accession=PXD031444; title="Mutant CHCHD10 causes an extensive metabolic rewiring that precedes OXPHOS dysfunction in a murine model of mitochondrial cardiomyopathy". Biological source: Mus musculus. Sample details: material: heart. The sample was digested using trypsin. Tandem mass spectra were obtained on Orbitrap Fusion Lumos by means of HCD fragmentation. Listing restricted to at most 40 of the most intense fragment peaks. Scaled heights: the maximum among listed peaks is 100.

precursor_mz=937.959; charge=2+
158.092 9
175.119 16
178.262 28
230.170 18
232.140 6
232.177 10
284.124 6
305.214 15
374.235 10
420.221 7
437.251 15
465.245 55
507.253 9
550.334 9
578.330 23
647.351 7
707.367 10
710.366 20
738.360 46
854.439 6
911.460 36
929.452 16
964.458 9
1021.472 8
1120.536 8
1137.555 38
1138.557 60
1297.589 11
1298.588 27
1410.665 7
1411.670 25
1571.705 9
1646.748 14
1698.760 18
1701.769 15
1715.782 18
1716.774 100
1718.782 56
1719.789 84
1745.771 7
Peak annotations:
- 175.119: y1
- 232.140: y2
- 420.221: y4
- 507.253: y5
- 707.367: y7
- 854.439: y8
- 911.460: y9
- 1137.555: y11
- 1297.589: y12
- 1410.665: y13
- 465.245: b1
- 578.330: b2
- 738.360: b3
- 964.458: b5
- 1021.472: b6
- 158.092: y1-NH3
- 1120.536: y11-NH3
- 437.251: a1
- 550.334: a2
- 710.366: a3
- 929.452: prec-NH3 2+
- 284.124: internal PEG
- 305.214: cleaved tag
Hits: {"(+304.21)-C(+57.02)LC(+57.02)PEGFSLSSTGR": "secure, 99%"}
Formula: C72[13C]7H128N20[15N]2O26S2
Theoretical neutral mass: 1873.8987 Da
Backbone bonds with an ion: 10 of 13
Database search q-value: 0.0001
Protein's organism: Mus musculus
Measured neutral mass: 1873.903 Da